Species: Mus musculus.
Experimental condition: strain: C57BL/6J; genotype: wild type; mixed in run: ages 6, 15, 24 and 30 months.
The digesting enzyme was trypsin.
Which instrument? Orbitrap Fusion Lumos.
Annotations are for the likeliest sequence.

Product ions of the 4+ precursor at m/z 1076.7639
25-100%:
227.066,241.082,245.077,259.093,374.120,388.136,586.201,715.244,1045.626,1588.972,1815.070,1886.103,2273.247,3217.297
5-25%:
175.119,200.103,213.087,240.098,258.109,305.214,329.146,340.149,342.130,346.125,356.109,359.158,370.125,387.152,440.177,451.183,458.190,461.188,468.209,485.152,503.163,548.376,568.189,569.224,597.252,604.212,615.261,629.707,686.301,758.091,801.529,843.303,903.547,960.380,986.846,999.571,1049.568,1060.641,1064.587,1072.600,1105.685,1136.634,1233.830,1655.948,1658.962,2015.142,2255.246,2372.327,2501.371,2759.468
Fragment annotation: y2 = 548.38, y4 = 801.53, y5 = 1233.83, y8 = 1588.97, y10 = 1815.07, y11 = 1886.10, y12 = 2015.14, y13^2 = 1072.60, y14^2 = 1136.63, y14^3 = 758.09, b2 = 245.08, b3 = 374.12, b4 = 503.16, b5 = 604.21, b8 = 960.38, y12-NH3^2 = 999.57, y14-NH3 = 2255.25, b2-H2O = 227.07, b3-H2O = 356.11, b4-H2O = 485.15, b5-H2O = 586.20, b6-H2O = 715.24, b7-H2O = 843.30, a3 = 346.13, int. AQ = 200.10, int. EQ-H2O = 240.10, int. EE-H2O = 241.08, int. EQ = 258.11, int. EE = 259.09, int. EAQ = 329.15, int. TEQ = 359.16, int. EEE-H2O = 370.13, int. QEE = 387.15, int. EEE = 388.14, int. EEAQ = 458.19, whole tag = 305.21
Top hit: [Acetyl]-SDEETEQVEEEAQEEEVQEEAPEPEEK[TMTpro]PRPK[TMTpro]
ID confidence: fairly confident
Formula: C168[13C]14H285N41[15N]4O74
Calculated mass: 4303.0273 Da
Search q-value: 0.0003
Stretches of unproven order: S1-D2, E6-V8, E9-V17, P22-E23, P24-E26, P28-R29, P30-K31